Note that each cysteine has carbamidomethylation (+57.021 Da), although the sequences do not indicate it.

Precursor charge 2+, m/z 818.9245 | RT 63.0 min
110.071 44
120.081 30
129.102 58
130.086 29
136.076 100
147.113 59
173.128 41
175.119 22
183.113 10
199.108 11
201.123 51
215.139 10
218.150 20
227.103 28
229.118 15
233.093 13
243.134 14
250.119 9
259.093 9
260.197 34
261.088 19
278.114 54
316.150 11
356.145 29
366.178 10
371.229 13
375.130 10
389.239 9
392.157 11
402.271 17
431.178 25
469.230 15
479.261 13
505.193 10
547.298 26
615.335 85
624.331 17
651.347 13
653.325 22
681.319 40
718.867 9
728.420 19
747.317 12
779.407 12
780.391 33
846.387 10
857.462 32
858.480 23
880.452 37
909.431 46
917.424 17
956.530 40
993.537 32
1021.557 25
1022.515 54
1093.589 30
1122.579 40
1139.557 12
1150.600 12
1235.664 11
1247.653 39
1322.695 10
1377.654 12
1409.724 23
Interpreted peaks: 615.335 is y5, 147.113 is y1, 129.102 is y1-H2O, 1022.515 is b9, 201.123 is b2, 909.431 is b8, 110.071 is imm H, 173.128 is a2, 681.319 is b6, 956.530 is y8, 260.197 is y2, 780.391 is b7, 857.462 is y7, 1093.589 is y9, 356.145 is internal-PEE, 130.086 is y1-NH3, 227.103 is internal-PE, 547.298 is y9++, 431.178 is b4, 653.325 is a6, 728.420 is y6, 469.230 is internal-EIPE, 229.118 is internal-LN[Deamidated], 243.134 is internal-EI, 371.229 is y3-H2O, 479.261 is internal-LHVE, 1377.654 is b12, 199.108 is internal-PE-CO, 316.150 is b3, 366.178 is internal-DLH, 215.139 is internal-EI-CO, 183.113 is b2-H2O, 389.239 is y3, 259.093 is internal-EE, 718.867 is y12++
Peptide: SLN[Deamidated]DLHVEIPEELK [confident]
Modified residues: deamidation on N3 | Formula: C72H117N17O26 | Monoisotopic mass: 1635.8356 Da | Explained intensity: 60% | Order not shown by the fragments: S1-L2, P10-E11

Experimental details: Proteins were cut into peptides with trypsin. Instrument: Orbitrap Exploris 480; fragmentation: HCD.